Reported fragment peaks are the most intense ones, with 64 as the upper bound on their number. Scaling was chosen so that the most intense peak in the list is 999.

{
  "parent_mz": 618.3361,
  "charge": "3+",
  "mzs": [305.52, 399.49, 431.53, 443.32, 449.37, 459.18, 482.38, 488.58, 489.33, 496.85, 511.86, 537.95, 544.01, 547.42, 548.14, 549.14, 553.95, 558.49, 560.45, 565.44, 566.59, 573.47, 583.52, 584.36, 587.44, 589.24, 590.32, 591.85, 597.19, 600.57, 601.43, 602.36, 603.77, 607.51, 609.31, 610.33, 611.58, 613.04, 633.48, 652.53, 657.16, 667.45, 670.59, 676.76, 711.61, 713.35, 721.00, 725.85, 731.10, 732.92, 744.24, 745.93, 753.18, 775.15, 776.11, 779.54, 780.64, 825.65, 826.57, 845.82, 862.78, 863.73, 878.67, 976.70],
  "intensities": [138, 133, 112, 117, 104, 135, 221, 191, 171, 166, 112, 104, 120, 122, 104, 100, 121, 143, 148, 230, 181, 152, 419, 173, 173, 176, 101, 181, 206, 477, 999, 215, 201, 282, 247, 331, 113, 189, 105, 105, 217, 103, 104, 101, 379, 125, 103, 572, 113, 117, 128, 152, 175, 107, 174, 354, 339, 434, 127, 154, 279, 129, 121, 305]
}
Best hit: FAM[+15.9949]VGVVAALVM[+15.9949]EVVTGK
P(correct): 90%
Elemental formula: C83H141N19O24S2
Calculated monoisotopic mass: 1851.9838 Da
Mass error: +1.4 ppm
Cleavages seen: 6 of 17
Residues whose order the peaks leave open: F1-L10, E13-V14, G17-K18
Annotation:
- b14^2+, 725.85
- b16^2+, 825.65
- y7, 779.54
- b10^2+, 488.58
- b12^2+, 611.58
- b15^2+, 775.15
- b11^2+, 537.95

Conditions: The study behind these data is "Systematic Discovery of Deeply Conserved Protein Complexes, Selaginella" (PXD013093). Material from Selaginella moellendorffii was analysed. Proteolysis was carried out with trypsin. MS instrument: Orbitrap Fusion Lumos. Fragment masses are of low resolution, good to about 0.5 m/z.